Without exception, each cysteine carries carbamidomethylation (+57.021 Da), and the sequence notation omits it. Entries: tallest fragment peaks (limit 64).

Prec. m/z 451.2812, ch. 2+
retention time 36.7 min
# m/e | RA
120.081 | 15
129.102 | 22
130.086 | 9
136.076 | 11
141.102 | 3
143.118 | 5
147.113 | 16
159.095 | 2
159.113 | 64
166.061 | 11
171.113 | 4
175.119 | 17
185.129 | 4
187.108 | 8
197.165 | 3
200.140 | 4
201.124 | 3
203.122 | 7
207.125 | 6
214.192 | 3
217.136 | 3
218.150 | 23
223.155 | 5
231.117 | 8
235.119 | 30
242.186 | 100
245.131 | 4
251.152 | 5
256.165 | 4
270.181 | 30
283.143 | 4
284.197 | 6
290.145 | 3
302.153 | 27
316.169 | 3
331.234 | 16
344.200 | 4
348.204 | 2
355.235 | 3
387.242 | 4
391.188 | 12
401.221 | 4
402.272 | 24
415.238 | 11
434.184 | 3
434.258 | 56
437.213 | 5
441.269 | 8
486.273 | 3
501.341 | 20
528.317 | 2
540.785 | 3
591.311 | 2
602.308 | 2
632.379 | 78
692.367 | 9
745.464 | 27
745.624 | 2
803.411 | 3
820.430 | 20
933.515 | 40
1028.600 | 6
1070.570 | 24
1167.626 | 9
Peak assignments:
* 147.11 = y1
* 218.15 = y2
* 331.23 = y3
* 402.27 = y4
* 501.34 = y5
* 632.38 = y6
* 745.46 = y7
* 270.18 = b2
* 401.22 = b3
* 130.09 = y1-17
* 200.14 = y2-18
* 201.12 = y2-17
* 129.10 = a1
* 242.19 = a2
* 143.12 = internal VA-28
* 171.11 = internal VA
* 185.13 = internal AL
* 203.12 = internal MV-28
* 217.14 = internal LM-28
* 231.12 = internal MV
* 245.13 = internal LM
* 256.17 = internal ALA
* 284.20 = internal VAL
* 302.15 = internal MVA
* 344.20 = internal LMV
* 355.24 = internal VALA
* 415.24 = internal LMVA
Top hit: K[Formyl]LMVALAK
Probability correct: 90%
PTMs: formylation on K1 | Elemental formula: C41H76N10O10S | Calculated mass: 900.5467 Da | Precursor error: +1.3 ppm

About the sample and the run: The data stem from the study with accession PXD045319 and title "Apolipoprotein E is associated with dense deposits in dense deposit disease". The sample analysed here came from Homo sapiens. Sample details: material: laser-microdissected glomeruli (FFPE kidney biopsy). Proteolysis was carried out with trypsin.